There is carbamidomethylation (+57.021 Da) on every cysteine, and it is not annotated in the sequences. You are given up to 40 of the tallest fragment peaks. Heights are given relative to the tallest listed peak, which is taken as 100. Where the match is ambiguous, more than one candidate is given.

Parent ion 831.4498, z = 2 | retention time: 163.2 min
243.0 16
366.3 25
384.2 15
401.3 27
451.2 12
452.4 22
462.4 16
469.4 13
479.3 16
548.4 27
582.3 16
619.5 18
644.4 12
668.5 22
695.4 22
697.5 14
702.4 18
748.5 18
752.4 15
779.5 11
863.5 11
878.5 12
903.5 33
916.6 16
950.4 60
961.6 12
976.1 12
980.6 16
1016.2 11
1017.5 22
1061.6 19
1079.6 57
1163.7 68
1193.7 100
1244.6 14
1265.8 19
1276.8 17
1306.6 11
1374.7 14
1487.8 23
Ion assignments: 401.3 [y3 +LIR], 548.4 [y4 +F], 619.5 [y5 +A], 748.5 [y6 +E], 863.5 [y7 +D], 950.4 [y8 +S], 1079.6 [y9 +E], 1193.7 [y10 +N], 1306.6 [y11 +L], 243.0 [b2 +LE], 469.4 [b4 +LL], 1374.7 [b12], 1487.8 [b13 +I], 384.2 [y3-NH3], 1061.6 [y9-H2O], 451.2 [b4-H2O], 695.4 [b6-NH3], 1244.6 [b11-NH3]
Best hit: LELLNESDEAFLIR
Reliability: 0.99
Modified residues: none
Elemental formula: C74H120N18O25
Error: +10.7 ppm
Backbone bonds with an ion: 12 of 13
Taxon: Leishmania donovani
Observed mass: 1660.885 Da
Order not fixed by the main ion series: L1-E2

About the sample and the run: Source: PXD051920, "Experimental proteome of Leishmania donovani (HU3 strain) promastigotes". Sample: Leishmania donovani. Deep proteome profiling of Leishmania donovani HU3 promastigotes used for proteogenomic re-annotation of the genome, including new protein-coding genes, N-terminal extensions and post-translational modifications. A single cultured sample was digested by different procedures (S-Trap or in-gel, trypsin or chymotrypsin) and analysed by LC-MS/MS; there are no experimental groups. The sample: strain: HU3; material: promastigote cells; time: mid-logarithmic growth phase; medium: RPMI with 10% fetal bovine serum and hemin. The proteins were cleaved with trypsin. These spectra were measured on LTQ Orbitrap Velos. The fragment scans are low resolution (about ±0.5 m/z).